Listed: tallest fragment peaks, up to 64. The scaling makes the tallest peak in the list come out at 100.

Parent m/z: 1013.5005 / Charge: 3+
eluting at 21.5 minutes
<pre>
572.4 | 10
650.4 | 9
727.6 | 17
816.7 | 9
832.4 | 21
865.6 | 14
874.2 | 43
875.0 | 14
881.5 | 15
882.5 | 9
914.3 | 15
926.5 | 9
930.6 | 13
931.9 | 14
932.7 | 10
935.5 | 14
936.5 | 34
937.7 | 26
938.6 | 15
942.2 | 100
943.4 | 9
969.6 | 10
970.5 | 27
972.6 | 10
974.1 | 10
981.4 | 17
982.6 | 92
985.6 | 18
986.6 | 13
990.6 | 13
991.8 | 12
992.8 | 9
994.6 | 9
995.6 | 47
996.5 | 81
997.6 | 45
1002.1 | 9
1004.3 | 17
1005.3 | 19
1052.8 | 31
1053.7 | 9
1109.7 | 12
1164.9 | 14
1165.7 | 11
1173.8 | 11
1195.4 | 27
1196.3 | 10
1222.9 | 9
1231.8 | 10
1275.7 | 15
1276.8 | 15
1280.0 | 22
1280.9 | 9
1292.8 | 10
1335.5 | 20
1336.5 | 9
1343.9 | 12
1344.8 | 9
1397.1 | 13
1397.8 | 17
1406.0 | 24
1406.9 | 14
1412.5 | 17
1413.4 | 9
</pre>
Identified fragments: y6 (650.4); b14^2+ (816.7); b15^2+ (874.2); b8 (935.5); y25^3+ (942.2); y9 (994.6); y19^2+ (1052.8); b21^2+ (1195.4); y22^2+ (1222.9); b22^2+ (1276.8); y23^2+ (1280.0); y12 (1292.8); y24^2+ (1343.9); b25^2+ (1406.0); y25^2+ (1412.5)
Leading candidate: SKHQNVQLPREGQEDQGLTKDYGNSPL
Probability: 99%
Mods: none
Molecular formula: C128H204N40O46
Theoretical neutral mass: 3037.4853 Da
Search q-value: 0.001
Taxon: Homo sapiens
Observed mass: 3037.480 Da
Order not shown by the fragments: S1-K2, V6-L8, P9-E14, Q16-L18, T19-D21, G23-S25, P26-L27

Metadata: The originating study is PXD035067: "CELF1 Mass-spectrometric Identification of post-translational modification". Sample organism: Homo sapiens. Sample conditions: strain: MCF-10A; material: cells, GFP-CELF1 immunoprecipitate gel band; genotype: overexpression of GFP-tagged wild-type CELF1; extract: chymotrypsin digest. The digest was prepared with chymotrypsin. Data were collected with CID fragmentation on Orbitrap Fusion Lumos. The fragment scans are low resolution (about ±0.5 m/z).